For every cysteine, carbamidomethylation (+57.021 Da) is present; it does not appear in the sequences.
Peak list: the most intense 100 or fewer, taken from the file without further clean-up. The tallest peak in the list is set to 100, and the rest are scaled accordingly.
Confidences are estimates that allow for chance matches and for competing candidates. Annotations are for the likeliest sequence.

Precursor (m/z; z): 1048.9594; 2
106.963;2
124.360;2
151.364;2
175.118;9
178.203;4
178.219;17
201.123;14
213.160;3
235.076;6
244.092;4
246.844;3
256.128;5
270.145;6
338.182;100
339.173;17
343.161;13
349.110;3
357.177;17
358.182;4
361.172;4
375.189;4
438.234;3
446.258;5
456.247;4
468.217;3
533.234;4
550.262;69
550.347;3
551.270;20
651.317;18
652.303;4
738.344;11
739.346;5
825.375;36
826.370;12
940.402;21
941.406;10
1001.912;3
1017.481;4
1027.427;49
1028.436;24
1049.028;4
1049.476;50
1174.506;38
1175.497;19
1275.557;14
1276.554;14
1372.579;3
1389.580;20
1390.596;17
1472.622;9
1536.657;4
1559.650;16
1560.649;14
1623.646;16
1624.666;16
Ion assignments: 175.12 [y1] | 338.18 [y2] | 550.26 [y4] | 651.32 [y5] | 738.34 [y6] | 825.38 [y7] | 940.40 [y8] | 1027.43 [y9] | 1174.51 [y10] | 1275.56 [y11] | 1389.58 [y12] | 1536.66 [y13] | 1623.65 [y14] | 201.12 [b2] | 375.19 [b4] | 533.23 [y4-NH3] | 1372.58 [y12-NH3] | 1472.62 [y13-CH4SO] | 1559.65 [y14-CH4SO] | 270.15 [b3-H2O] | 357.18 [b4-H2O] | 456.25 [b5-H2O] | 235.08 [internal-SM(ox)] | 361.17 [internal-SSSV] | 358.18 [b4-H2O isotope] | 551.27 [y4 isotope] | 739.35 [y6 isotope] | 826.37 [y7 isotope] | 941.41 [y8 isotope] | 1028.44 [y9 isotope] | 1175.50 [y10 isotope] | 1276.55 [y11 isotope] | 1390.60 [y12 isotope] | 1560.65 [y14-CH4SO isotope] | 1624.67 [y14 isotope]
Ranking:
1) LSSSVSM(ox)NTFSDSSTPDYR | 99%
Molecular formula: C86H133N23O36S
Precursor mass error: +1.8 ppm
Backbone bonds with an ion: 15 of 18
Observed mass: 2095.904 Da

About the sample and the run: Conditions of this sample: run type: standard; material: synthetic tryptic peptide pool. Peptides were fragmented with HCD and the spectra were recorded on Orbitrap Fusion ETD. Source: synthetic peptides.